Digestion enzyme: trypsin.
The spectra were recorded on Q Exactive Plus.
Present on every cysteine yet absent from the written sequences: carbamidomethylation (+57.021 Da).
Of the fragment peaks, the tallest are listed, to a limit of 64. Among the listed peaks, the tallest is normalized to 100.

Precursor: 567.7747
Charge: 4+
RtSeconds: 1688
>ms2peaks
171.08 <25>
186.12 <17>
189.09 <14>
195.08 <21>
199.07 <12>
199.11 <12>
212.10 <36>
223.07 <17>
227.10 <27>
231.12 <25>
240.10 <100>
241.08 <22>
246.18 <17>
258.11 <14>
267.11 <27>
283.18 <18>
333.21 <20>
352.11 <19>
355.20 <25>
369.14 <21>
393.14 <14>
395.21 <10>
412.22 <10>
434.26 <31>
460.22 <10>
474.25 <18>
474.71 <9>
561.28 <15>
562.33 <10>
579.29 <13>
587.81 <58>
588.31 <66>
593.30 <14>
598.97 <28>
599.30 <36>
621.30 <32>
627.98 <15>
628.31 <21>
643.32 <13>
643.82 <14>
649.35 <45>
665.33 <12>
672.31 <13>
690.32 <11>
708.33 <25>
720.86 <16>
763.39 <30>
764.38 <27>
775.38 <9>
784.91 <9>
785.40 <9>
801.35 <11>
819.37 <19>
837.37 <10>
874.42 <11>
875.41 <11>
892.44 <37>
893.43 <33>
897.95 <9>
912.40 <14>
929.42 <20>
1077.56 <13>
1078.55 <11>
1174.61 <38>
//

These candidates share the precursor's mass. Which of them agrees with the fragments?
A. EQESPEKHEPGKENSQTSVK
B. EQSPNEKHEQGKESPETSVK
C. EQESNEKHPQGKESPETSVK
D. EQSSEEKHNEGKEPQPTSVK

A, i.e. EQESPEKHEPGKENSQTSVK.

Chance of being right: 99%
Peak labels: 171.08 = TS-H2O internal; 186.12 = GK internal; 189.09 = TS internal; 199.11 = PE-CO internal; 227.10 = PE internal; 240.10 = b2-H2O; 241.08 = b2-NH3; 246.18 = y2; 258.11 = b2; 267.11 = HE internal; 283.18 = PGK internal; 333.21 = y3; 355.20 = PEK internal; 369.14 = b3-H2O; 395.21 = EKH internal; 412.22 = EPGK internal; 434.26 = y4; 562.33 = y5; 579.29 = y11-NH3 2+; 587.81 = y11 2+; 588.31 = y11 2+ isotope; 598.97 = y16 3+; 599.30 = y16 3+ isotope; 621.30 = PEKHE internal; 627.98 = y17 3+; 628.31 = y17 3+ isotope; 643.32 = y12-H2O 2+; 643.82 = y12-H2O 2+ isotope; 649.35 = y6; 720.86 = y13 2+; 763.39 = y7; 784.91 = y14 2+; 785.40 = y14 2+ isotope; 874.42 = y8-H2O; 875.41 = y8-NH3; 892.44 = y8; 897.95 = y16 2+; 1077.56 = y10; 1174.61 = y11